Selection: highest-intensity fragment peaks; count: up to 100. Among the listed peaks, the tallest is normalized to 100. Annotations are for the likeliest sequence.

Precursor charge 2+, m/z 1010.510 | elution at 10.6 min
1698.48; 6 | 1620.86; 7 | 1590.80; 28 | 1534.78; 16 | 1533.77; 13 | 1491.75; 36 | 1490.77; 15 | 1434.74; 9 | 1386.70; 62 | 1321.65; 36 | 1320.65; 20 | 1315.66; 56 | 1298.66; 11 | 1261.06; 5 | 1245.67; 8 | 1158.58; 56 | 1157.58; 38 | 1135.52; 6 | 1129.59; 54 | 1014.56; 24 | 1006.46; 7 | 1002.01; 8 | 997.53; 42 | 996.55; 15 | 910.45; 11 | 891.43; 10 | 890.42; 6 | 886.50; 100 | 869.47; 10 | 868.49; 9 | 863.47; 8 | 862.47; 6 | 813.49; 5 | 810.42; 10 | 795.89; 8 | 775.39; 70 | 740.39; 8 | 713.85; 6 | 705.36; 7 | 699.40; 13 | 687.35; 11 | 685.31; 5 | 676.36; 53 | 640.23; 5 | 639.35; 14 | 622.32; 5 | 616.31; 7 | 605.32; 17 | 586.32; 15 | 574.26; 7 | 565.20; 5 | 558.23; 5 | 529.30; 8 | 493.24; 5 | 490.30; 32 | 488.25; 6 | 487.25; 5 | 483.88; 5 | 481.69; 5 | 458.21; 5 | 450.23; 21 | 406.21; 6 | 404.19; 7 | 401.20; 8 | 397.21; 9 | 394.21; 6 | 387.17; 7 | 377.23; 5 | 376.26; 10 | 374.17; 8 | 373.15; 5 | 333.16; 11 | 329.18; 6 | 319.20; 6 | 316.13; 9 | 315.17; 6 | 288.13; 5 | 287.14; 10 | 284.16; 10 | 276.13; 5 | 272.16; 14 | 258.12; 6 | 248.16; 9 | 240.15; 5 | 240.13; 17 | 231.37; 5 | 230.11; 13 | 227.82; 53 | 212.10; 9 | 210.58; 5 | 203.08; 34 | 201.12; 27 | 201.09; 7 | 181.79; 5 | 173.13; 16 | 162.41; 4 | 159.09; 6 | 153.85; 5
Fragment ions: 248.16 y2+, 376.26 y3+, 490.30 y4+, 605.32 y5+, 676.36 y6+, 886.50 y8+, 1014.56 y9+, 1129.59 y10+, 1315.66 y11+, 1386.70 y12+, 1533.77 y13+, 1590.80 y14+, 795.89 y14++, 910.45 y16++, 201.12 b2+, 487.25 b5+, 705.36 b7+, 891.43 b8+, 1006.46 b9+, 868.49 y8-H2O+, 869.47 y8-NH3+, 996.55 y9-H2O+, 997.53 y9-NH3+, 284.16 b3-H2O+, 616.31 b6-H2O+, 687.35 b7-H2O+, 173.13 a2+, 212.10 TQ-H2O internal, 230.11 TQ internal, 258.12 AW internal, 276.13 GFA internal, 287.14 TQG internal, 333.16 QGF internal, 373.15 AWD internal, 374.17 STQG internal, 397.21 PIAD internal, 404.19 QGFA internal, 639.35 PIADNK internal, 159.09 imm W, 1534.78 y13+ 13C
Sequences that fit: {"LSTQGFAWDQPIADNKTK": 0.99}
Molecular formula: C90H138N24O29; Explained intensity: 52%; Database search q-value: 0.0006; Precursor neutral mass: 2019.005 Da; Residues the ladder does not order: L1-S2, T3-Q4, P11-I12, T17-K18

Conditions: The protein sample was treated with trypsin for digestion. Measurements were performed with Orbitrap Exploris 240 as the instrument.